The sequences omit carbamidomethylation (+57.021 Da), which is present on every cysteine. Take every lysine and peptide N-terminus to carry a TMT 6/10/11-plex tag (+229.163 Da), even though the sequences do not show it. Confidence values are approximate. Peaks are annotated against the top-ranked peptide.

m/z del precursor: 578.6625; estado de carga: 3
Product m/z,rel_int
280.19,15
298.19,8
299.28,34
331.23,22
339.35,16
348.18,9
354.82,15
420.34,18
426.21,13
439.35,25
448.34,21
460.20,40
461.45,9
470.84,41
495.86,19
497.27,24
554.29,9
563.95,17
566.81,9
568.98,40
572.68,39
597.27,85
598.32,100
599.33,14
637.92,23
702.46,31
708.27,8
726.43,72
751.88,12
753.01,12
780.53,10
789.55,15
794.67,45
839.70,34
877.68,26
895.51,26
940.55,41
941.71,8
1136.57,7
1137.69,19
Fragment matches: a1 = 299.28, y3 = 331.23, y7^2+ = 420.34, b2 = 426.21, b7-H2O^2+ = 439.35, b7^2+ = 448.34, y4 = 460.20, y8^2+ = 470.84, b8-H2O^2+ = 495.86, b3 = 497.27, y10^2+ = 568.98, p-H2O^3+ = 572.68, y5 = 597.27, b4 = 598.32, b4 iso1 = 599.33, b10^2+ = 637.92, b11^2+ = 702.46, y6-H2O = 708.27, y6 = 726.43, b12^2+ = 751.88, b13^2+ = 780.53, b6 = 794.67, y7 = 839.70, b7 = 895.51, y8 = 940.55, y8 iso1 = 941.71, y10 = 1136.57, b9 = 1137.69
Peptide matches: {"PVATPVTLEHEVGR": "99%"}
Chemical formula: C74[13C]4H129N20[15N]O23 | Monoisotopic mass: 1732.9675 Da | Precursor mass error: -1.0 ppm | Share of listed intensity explained: 85% | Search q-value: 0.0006 | Source protein: dihydropyrimidine dehydrogenase (NADP(+)) (PAPYR_2780, A0ABQ8UP25) | Taxon: Paratrimastix pyriformis | Neutral mass: 1732.966 Da | Residues the ladder does not order: P1-V2, P5-V6

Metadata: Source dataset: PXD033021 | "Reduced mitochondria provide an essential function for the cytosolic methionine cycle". The sample under study is from Paratrimastix pyriformis. Conditions of this sample: material: cells; tmt channels: differential centrifugation subcellular fractions (LOPIT). Cleaved with trypsin. Fragmentation by CID; spectra measured on Orbitrap Fusion. Fragment masses are of low resolution, good to about 0.5 m/z.